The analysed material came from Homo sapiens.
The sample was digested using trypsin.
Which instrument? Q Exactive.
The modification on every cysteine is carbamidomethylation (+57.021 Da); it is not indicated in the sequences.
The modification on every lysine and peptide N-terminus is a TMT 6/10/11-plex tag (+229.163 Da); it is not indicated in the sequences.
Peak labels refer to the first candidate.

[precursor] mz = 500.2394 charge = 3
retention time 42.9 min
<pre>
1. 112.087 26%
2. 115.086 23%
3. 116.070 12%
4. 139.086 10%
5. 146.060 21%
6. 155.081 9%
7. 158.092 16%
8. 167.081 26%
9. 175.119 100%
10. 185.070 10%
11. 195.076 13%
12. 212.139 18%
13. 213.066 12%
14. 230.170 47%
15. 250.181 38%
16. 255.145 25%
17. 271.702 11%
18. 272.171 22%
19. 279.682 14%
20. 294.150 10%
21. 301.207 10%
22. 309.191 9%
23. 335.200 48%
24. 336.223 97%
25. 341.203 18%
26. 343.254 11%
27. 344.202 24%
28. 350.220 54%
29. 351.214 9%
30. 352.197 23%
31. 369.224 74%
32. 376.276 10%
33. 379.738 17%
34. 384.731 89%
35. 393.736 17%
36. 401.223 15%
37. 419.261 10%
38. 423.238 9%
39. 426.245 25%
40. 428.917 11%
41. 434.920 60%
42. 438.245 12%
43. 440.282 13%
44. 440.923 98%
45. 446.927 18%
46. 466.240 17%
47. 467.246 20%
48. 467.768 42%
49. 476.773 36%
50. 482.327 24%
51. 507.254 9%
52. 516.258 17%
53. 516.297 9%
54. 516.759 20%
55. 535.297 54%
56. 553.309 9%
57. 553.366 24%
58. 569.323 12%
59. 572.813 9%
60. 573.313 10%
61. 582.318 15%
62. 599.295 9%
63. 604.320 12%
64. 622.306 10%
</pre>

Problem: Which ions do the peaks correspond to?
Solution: 175.12 (y1+ +R); 272.17 (y2+ +P); 369.22 (y3+ +P); 343.25 (b1+ +L); 250.18 (b2++ +R); 350.22 (b4++ +AE); 158.09 (y1-NH3+); 255.15 (y2-NH3+); 351.21 (y3-H2O+); 352.20 (y3-NH3+); 438.25 (y4-H3PO4+); 535.30 (y5-H3PO4+); 482.33 (b2-NH3+); 553.37 (b3-NH3+); 384.73 (b5-H3PO4++); 516.76 (b7-H3PO4++); 112.09 (Imm-R-NH3); 230.17 (tag ion)

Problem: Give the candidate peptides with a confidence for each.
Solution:
- LRAES(ph)PS(ph)PPR [0.99]

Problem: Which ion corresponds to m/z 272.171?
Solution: m/z 272.171 is y2+: the last 2 residues (PR), charge 1+.

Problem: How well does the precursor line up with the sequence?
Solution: A theoretical m/z of 500.2388 puts the error at +1.2 ppm.